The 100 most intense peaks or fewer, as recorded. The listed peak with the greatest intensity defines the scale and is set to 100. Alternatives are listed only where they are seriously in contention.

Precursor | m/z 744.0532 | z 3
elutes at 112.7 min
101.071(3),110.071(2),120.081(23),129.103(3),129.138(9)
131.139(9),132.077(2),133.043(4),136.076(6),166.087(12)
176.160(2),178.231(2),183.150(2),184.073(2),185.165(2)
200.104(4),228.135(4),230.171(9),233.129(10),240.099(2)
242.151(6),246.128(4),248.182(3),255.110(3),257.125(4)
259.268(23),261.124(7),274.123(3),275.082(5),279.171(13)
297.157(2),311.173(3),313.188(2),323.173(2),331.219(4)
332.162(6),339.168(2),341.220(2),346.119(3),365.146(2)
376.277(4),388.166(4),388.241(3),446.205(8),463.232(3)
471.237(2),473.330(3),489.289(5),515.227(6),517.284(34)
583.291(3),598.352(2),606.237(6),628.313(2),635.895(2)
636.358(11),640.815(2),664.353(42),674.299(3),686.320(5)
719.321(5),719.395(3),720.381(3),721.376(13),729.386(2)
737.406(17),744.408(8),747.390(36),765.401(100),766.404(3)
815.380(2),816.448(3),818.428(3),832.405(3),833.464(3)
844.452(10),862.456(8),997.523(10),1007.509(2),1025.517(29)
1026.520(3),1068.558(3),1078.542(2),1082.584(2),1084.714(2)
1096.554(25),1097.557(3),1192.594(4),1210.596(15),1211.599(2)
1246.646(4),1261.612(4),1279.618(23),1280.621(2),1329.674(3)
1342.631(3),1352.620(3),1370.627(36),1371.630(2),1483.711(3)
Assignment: [+229.1629]-TGEFTPYANC[+57.0215]ILQAGVLF [99%]
Mods: a TMT 6/10/11-plex tag on the N-terminus and carbamidomethylation on C10
Bond coverage: 13 of 17
Protein: D-ribose pyranase (rbsD, P36946)
Organism: Bacillus subtilis
Order taken from the database: L12-V16
What each peak is: immonium Q 101.071; immonium F 120.081; reporter ion 129.138; reporter ion 131.139; immonium C(cam) 133.043; immonium Y 136.076; y1 166.087; QA internal 200.104; AGV internal 228.135; cleaved tag 230.171; PY-CO internal 233.129; LQ internal 242.151; C[+57.0215]I-CO internal 246.128; QAG internal 257.125; PY internal 261.124; C[+57.0215]I internal 274.123; NC[+57.0215] internal 275.082; y2 279.171; LQA internal 313.188; b1 331.219; PYA internal 332.162; AGVL internal 341.220; ANC[+57.0215] internal 346.119; NC[+57.0215]I internal 388.166; b2 388.241; PYAN internal 446.205; a3 489.289; b3 517.284; PYANC[+57.0215] internal 606.237; a4 636.358; b4 664.353; PYANC[+57.0215]I internal 719.321; a5 737.406; b5-H2O 747.390; b5 765.401; b5 iso1 766.404; b6 862.456; a7 997.523; b7-H2O 1007.509; b7 1025.517; b7 iso1 1026.520; a8 1068.558; b8-H2O 1078.542; b8 1096.554; b8 iso1 1097.557; b9-H2O 1192.594; b9 1210.596; b9 iso1 1211.599; a10 1342.631; b10-H2O 1352.620; b10 1370.627; b10 iso1 1371.630; b11 1483.711

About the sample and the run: The specimen is from Bacillus subtilis PY79. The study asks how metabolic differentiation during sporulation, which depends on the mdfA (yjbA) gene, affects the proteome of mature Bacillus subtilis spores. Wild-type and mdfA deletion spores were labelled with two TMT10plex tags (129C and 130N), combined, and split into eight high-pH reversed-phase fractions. The sample: strain: PY79; material: mature spores; extract: high pH reversed-phase peptide fraction; fraction: 6. Proteins were digested with trypsin. Instrument used: Orbitrap Fusion.